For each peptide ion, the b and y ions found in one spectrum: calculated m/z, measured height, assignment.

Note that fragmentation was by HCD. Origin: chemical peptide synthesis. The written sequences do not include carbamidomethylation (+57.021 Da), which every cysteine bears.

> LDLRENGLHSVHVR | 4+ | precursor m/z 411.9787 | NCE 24
511.274 1.00 "y13+++"
472.932 0.44 "y12+++"
412.223 0.24 "b11+++"
367.706 0.06 "y6++"
597.347 0.06 "y5"
229.118 0.04 "b2"
411.246 0.03 "y3"
435.237 0.03 "y11+++"
798.410 0.03 "b7"
175.119 0.02 "y1"
299.177 0.02 "y5++"
510.315 0.02 "y4"
568.296 0.02 "b10++"
734.406 0.02 "y6"
274.187 0.01 "y2"

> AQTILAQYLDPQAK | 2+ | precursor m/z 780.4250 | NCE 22
1033.531 1.00 "y9"
1146.615 0.88 "y10"
443.261 0.80 "y4"
558.288 0.53 "y5"
962.494 0.51 "y8"
834.436 0.49 "y7"
671.372 0.33 "y6"
1360.747 0.33 "y12"
301.151 0.30 "b3"
200.103 0.27 "b2"
1117.589 0.26 "b10"
414.235 0.25 "b4"
1259.699 0.24 "y11"
527.319 0.23 "b5"
598.356 0.19 "b6"
1002.562 0.19 "b9"
680.877 0.15 "y12++"
889.478 0.15 "b8"
726.414 0.14 "b7"
147.113 0.09 "y1"
1413.737 0.07 "b13"
218.150 0.06 "y2"
630.353 0.04 "y11++"
346.208 0.02 "y3"
573.811 0.02 "y10++"
744.906 0.02 "y13++"
1342.700 0.02 "b12"

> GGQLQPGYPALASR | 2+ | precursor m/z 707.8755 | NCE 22
931.500 1.00 "y9"
484.251 0.35 "b5"
356.193 0.20 "b4"
243.109 0.17 "b3"
614.362 0.13 "y6"
1059.558 0.10 "y10"
801.389 0.07 "b8"
466.253 0.04 "y9++"
530.283 0.04 "y10++"
834.447 0.03 "y8"
262.151 0.02 "y2"
333.188 0.02 "y3"
581.304 0.02 "b6"
1172.642 0.02 "y11"
777.425 0.01 "y7"

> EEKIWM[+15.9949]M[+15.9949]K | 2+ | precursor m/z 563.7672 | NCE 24
627.263 1.00 "y4"
434.725 0.78 "y6++"
740.347 0.61 "y5"
499.246 0.56 "y7++"
500.271 0.33 "b4"
441.184 0.28 "y3"
868.442 0.22 "y6"
259.092 0.17 "b2"
294.148 0.17 "y2"
147.113 0.11 "y1"
387.187 0.11 "b3"

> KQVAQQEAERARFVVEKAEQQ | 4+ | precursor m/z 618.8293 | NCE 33
147.076 1.00 "y1"
624.003 0.71 "b16+++"
739.385 0.61 "y19+++"
782.072 0.45 "y20+++"
706.363 0.29 "y18+++"
733.394 0.29 "b19+++"
603.310 0.21 "y5"
257.161 0.18 "b2"
275.135 0.16 "y2"
356.229 0.16 "b3"
935.500 0.16 "b16++"
597.311 0.13 "y15+++"
690.380 0.13 "b18+++"
776.080 0.13 "b20+++"
698.376 0.11 "b12++"
554.297 0.08 "y14+++"
666.701 0.08 "b17+++"
580.988 0.05 "b15+++"
639.997 0.05 "y16+++"
682.684 0.05 "y17+++"
821.445 0.05 "b14++"
1059.040 0.05 "y18++"
1099.587 0.05 "b19++"
427.266 0.03 "b4"
539.282 0.03 "y9++"
730.902 0.03 "y12++"

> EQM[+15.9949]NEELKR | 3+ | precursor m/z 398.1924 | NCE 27
468.234 1.00 "y7++"
394.717 0.89 "y6++"
175.119 0.39 "y1"
545.341 0.36 "y4"
208.653 0.29 "y3++"
416.298 0.29 "y3"
337.695 0.28 "y5++"
273.174 0.20 "y4++"
303.214 0.20 "y2"
674.383 0.19 "y5"
788.426 0.09 "y6"
532.264 0.04 "y8++"